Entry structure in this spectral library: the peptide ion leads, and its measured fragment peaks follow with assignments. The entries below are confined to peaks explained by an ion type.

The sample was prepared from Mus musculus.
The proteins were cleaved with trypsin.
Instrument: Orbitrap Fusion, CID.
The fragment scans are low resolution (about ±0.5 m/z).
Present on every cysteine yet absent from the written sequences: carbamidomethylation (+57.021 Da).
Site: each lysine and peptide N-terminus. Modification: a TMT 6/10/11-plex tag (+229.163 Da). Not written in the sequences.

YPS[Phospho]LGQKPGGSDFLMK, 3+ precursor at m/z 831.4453
(799.12, 100) "parent-98^3+"
(767.43, 2) "y4"
(393.22, 3) "b1"
Confidence: very strong, 99%

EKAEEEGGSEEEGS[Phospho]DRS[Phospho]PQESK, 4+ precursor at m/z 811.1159
(1051.48, 23) "b15^2+"
(884.81, 17) "y13-98^2+"
(882.09, 37) "b12^2+"
(744.15, 100) "b10-18^2+"
(571.02, 59) "y7^2+"
Confidence: strong, 85%